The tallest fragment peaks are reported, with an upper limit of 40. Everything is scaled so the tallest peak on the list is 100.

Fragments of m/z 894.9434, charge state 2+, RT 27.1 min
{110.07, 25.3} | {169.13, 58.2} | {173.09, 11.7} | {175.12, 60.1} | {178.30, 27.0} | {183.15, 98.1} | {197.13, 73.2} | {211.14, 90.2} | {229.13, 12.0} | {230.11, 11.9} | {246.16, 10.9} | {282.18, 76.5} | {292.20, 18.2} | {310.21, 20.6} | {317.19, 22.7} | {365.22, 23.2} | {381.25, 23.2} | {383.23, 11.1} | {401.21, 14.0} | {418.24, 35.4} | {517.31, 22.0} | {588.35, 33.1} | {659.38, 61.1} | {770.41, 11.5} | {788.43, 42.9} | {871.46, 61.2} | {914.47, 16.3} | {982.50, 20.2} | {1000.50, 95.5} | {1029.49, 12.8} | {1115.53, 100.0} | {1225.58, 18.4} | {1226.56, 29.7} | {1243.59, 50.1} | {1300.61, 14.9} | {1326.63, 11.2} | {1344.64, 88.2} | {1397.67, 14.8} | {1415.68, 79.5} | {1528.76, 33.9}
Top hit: VPLATQDEM(+15.99)EAAVTAAR
Confidence: firm, 99%
Molecular formula: C74H125N21O28S
Theoretical neutral mass: 1787.8724 Da
Precursor mass error: -0.1 ppm
Bond coverage: 11 of 16
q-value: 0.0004
Organism: Scylla paramamosain
Observed mass: 1787.872 Da
Order not fixed by the main ion series: V1-P2, T5-M9
Interpreted peaks: 169.13 = a2, 175.12 = y1, 197.13 = b2, 229.13 = y2-17, 246.16 = y2, 282.18 = PLA internal, 292.20 = b3-18, 310.21 = b3, 317.19 = y3, 381.25 = b4, 383.23 = PLAT internal, 401.21 = y4-17, 418.24 = y4, 517.31 = y5, 588.35 = y6, 659.38 = y7, 770.41 = y8-18, 788.43 = y8, 871.46 = y9-64, 1000.50 = y10-64, 1115.53 = y11-64, 1243.59 = y12-64, 1344.64 = y13-64, 1415.68 = y14-64, 1528.76 = y15-64

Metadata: The sample under study is from Scylla paramamosain. Proteolysis: trypsin. The mass spectrometer used was Orbitrap Fusion Lumos, with HCD as the fragmentation method.